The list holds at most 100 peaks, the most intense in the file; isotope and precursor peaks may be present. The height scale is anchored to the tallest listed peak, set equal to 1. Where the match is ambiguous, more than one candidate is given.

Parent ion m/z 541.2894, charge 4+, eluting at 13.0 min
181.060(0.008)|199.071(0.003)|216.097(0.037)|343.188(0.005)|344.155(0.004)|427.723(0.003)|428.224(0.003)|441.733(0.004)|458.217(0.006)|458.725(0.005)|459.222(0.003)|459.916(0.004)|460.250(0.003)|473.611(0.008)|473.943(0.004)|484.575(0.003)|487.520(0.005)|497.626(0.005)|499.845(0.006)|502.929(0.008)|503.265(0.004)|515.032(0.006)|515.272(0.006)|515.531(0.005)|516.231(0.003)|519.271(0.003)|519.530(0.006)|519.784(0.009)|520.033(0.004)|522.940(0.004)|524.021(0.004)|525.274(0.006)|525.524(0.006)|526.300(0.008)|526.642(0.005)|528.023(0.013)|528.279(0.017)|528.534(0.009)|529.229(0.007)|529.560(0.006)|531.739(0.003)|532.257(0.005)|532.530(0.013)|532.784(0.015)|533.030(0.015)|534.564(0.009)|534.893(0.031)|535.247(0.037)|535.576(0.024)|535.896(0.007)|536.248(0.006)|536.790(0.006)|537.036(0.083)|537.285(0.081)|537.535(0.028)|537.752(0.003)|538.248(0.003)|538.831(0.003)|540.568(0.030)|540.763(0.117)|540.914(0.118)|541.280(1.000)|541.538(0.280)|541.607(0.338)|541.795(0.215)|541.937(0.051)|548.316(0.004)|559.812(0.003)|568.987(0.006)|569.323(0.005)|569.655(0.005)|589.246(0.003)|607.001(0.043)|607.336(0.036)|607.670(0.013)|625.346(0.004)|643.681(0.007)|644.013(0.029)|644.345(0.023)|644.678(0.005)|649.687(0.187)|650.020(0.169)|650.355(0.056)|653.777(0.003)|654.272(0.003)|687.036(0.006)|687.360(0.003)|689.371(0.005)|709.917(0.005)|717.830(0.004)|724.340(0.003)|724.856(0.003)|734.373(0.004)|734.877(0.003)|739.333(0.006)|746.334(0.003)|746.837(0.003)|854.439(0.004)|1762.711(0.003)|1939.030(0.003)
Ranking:
* SQQNQSAPKGPTPSTRPKPR [80%]
* anything else [20%]
Measured neutral mass: 2161.128 Da
Fragment matches:
y13++ 709.917
y13+++ 473.611
y15+++ +SA 526.300
y16+++ +Q 568.987
y17+++ +N 607.001
y18+++ +Q 649.687
y18++++ 487.520
y19++++ +Q 519.530
b2 +SQ 216.097
b3 +Q 344.155
b2-NH3 199.071
prec-H2O++++ 536.790
prec-NH3++++ 537.036
y13+++ iso1 473.943
y19++++ iso1 519.784
y19++++ iso2 520.033
prec-NH3++++ iso1 537.285
prec-NH3++++ iso2 537.535
y16+++ iso1 569.323
y16+++ iso2 569.655
y17+++ iso1 607.336
y17+++ iso2 607.670
y18+++ iso1 650.020
y18+++ iso2 650.355

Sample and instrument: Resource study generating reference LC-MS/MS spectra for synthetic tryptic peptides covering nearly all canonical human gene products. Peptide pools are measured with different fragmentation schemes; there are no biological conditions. Sample conditions: run type: standard. Fragmentation | HCD. No biological sample was used; the peptides were synthesised.